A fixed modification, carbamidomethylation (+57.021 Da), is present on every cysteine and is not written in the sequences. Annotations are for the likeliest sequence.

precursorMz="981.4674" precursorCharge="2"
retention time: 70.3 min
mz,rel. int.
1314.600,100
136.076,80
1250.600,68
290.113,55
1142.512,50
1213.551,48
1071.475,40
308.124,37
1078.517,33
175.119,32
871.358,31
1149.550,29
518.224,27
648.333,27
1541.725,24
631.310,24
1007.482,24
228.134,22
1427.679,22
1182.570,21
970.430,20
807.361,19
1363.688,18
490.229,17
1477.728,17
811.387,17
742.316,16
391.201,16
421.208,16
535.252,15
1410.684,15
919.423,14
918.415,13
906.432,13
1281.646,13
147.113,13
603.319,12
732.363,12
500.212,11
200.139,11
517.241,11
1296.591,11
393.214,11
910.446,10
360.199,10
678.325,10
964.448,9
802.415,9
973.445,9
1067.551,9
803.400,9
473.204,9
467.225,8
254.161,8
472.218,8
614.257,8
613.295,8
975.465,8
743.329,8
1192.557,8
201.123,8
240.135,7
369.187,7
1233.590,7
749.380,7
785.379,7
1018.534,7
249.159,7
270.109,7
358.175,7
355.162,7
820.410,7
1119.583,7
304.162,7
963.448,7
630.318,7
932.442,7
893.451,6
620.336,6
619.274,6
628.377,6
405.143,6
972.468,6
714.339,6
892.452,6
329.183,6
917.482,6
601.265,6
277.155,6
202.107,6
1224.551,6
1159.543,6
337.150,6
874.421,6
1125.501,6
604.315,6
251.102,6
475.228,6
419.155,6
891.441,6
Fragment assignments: 175.12 = y1, 304.16 = y2, 467.23 = y3, 614.26 = y4, 742.32 = y5, 871.36 = y6, 970.43 = y7, 1071.48 = y8, 1142.51 = y9, 1213.55 = y10, 1314.60 = y11, 1427.68 = y12, 714.34 = y12^2, 1541.73 = y13, 308.12 = b3, 421.21 = b4, 535.25 = b5, 648.33 = b6, 749.38 = b7, 820.41 = b8, 807.36 = y6-CH4SO, 906.43 = y7-CH4SO, 1007.48 = y8-CH4SO, 1078.52 = y9-CH4SO, 1125.50 = y9-NH3, 1149.55 = y10-CH4SO, 1250.60 = y11-CH4SO, 1296.59 = y11-H2O, 1363.69 = y12-CH4SO, 1477.73 = y13-CH4SO, 290.11 = b3-H2O, 517.24 = b5-H2O, 518.22 = b5-NH3, 630.32 = b6-H2O, 631.31 = b6-NH3, 732.36 = b7-NH3, 802.42 = b8-H2O, 803.40 = b8-NH3, 874.42 = b9-NH3, 975.47 = b10-NH3, 393.21 = a4, 620.34 = a6, 972.47 = parent-H2O^2, 200.14 = internal LN-CO, 201.12 = internal TV, 228.13 = internal LN, 249.16 = internal YL-CO, 251.10 = internal SY, 277.16 = internal YL, 329.18 = internal NIT, 405.14 = internal EQM[Oxidation], 136.08 = imm(Y)
Ranking:
1. GSYLNITAATVEQM[Oxidation]YER	0.99
Mods: oxidation on M14
Formula: C84H132N22O30S
Error: +0.1 ppm
Bonds covered: 14 of 16
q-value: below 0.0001
Measured neutral mass: 1960.920 Da
Residues the ladder does not order: G1-Y3

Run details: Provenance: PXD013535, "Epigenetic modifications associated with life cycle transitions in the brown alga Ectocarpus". Sample: Ectocarpus siliculosus. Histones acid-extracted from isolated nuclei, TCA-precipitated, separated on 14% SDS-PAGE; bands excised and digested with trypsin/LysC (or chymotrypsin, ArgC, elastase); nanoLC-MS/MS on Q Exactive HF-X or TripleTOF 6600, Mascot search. The sample: strain: Ec32; material: histones from isolated nuclei; extract: acid-extracted histones, SDS-PAGE gel band, protease digest. Digestion of the proteins employed trypsin. Spectra were recorded on Q Exactive HF-X using HCD fragmentation.